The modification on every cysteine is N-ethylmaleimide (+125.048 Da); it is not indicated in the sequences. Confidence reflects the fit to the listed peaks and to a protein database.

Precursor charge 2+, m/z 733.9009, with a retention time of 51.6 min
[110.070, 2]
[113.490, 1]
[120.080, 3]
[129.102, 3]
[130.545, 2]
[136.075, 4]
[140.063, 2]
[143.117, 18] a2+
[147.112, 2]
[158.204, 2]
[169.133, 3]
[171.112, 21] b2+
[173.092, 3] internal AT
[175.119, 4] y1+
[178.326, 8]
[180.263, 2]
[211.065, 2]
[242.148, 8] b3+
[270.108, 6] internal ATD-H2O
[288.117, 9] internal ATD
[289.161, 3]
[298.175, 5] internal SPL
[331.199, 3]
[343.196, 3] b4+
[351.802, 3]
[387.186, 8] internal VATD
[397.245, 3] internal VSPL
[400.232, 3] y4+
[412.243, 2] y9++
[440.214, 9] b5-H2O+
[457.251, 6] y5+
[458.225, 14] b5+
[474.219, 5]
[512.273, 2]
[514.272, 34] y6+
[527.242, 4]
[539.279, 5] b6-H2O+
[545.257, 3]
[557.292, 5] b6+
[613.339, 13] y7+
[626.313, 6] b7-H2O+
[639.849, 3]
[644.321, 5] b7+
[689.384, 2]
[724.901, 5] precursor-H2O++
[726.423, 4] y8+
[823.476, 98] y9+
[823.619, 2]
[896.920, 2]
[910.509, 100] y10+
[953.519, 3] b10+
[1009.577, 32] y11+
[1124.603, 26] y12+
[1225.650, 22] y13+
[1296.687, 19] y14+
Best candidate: AVATDVSPLVGGPAGR (99%)
Modified residues: none | Chemical formula: C63H107N19O21 | Mass error: -1.1 ppm | Backbone bonds with an ion: 12 of 15 | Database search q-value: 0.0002 | Stretches of unproven order: A1-V2, P13-G15

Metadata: Species listed for the study: Yarrowia lipolytica and Rhodotorula toruloides. Recorded for this sample: strain: IFO0880; material: cells; method: label-free data-dependent acquisition, Orbitrap Fusion Lumos. The protease used was trypsin. The fragmentation method was HCD.